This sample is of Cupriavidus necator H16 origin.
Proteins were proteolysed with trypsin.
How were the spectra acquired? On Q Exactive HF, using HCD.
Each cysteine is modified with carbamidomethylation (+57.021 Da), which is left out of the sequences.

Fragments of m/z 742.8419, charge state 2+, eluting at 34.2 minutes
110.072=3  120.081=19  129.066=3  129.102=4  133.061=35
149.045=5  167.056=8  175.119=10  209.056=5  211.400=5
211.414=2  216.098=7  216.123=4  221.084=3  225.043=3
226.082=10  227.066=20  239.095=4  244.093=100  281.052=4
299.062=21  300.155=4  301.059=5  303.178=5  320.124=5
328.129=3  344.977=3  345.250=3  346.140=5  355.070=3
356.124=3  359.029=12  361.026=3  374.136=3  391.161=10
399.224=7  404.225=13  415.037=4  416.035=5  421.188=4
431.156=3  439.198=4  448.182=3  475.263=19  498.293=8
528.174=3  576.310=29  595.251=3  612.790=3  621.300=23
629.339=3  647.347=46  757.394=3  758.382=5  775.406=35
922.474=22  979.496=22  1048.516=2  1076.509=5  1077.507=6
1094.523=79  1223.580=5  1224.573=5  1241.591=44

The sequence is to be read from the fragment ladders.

The precursor at m/z 742.8419, charge 2+, has a neutral mass of 1483.669 Da.

y series, C-terminal residue first, counted from water plus a proton (19.018):
y1 175.119: +156.101 = R
y2 303.178: +128.059 = Q
y3 404.225: +101.047 = T
y4 475.263: +71.038 = A
y5 576.310: +101.047 = T
y6 647.347: +71.037 = A
y7 775.406: +128.059 = Q
y8 922.474: +147.068 = F
y9 979.496: +57.022 = G
y10 1094.523: +115.027 = tentatively D
y11 1241.591: +147.068 = F
From the final y ion to the whole peptide (MH+): 243.09 = a gap that fits D + Q, or E + N, or G + W (order open)

We read the b series from the N-terminus, starting from a proton (1.007):
b2 244.093: +243.086 = a gap that fits D + Q, or E + N, or G + W (order open)
b3 391.161: +147.068 = F

So far the sequence reads [243.086 Da]F[115.027 Da]GFQATATQR, with masses in place of the unread parts.

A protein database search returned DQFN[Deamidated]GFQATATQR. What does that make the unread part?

Gap 243.086 -> DQ (243.086)
Gap 115.027 -> N[Deamidated] (115.027)
Peptide mass: 1483.669 Da (calculated).

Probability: 99%
Peak labels: imm F 120.081; y1+ 175.119; a2+ 216.098; b2-H2O+ 226.082; b2-NH3+ 227.066; b2+ 244.093; y2+ 303.178; internal FN[Deamidated]G 320.124; b3-NH3+ 374.136; b3+ 391.161; y3+ 404.225; internal QFN[Deamidated]G 448.182; y4+ 475.263; y5+ 576.310; y11-NH3++ 612.790; y11++ 621.300; y6-H2O+ 629.339; y6+ 647.347; y7-H2O+ 757.394; y7-NH3+ 758.382; y7+ 775.406; y8+ 922.474; y9+ 979.496; y10-H2O+ 1076.509; y10-H2O+ isotope 1077.507; y10+ 1094.523; y11-H2O+ 1223.580; y11-NH3+ 1224.573; y11+ 1241.591